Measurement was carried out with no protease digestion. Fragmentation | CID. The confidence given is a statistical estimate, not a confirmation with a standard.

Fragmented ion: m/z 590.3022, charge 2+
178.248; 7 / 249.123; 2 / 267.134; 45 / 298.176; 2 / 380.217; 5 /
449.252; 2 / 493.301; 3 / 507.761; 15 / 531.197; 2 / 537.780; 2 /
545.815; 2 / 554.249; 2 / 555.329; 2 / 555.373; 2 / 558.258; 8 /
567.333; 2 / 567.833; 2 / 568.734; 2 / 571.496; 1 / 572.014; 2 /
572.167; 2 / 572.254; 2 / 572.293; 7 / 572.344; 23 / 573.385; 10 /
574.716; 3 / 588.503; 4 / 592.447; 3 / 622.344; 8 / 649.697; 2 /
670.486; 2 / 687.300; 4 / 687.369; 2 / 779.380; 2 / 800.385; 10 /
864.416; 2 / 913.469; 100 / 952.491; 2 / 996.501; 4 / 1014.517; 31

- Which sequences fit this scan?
  1) SPIMEELITF | 0.99

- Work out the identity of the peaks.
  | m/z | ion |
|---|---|
| 267.134 | y2 |
| 380.217 | y3 |
| 493.301 | y4 |
| 622.344 | y5 |
| 298.176 | b3 |
| 558.258 | b5 |
| 687.300 | b6 |
| 800.385 | b7 |
| 913.469 | b8 |
| 1014.517 | b9 |
| 249.123 | y2-H2O |
| 864.416 | y7-H2O |
| 996.501 | b9-H2O |

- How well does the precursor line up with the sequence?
  m/z (calc) = 590.3019; error = +0.5 ppm.

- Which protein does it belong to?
  Cytochrome c oxidase subunit 2 (MT-CO2, P00403), residues 14 to 23.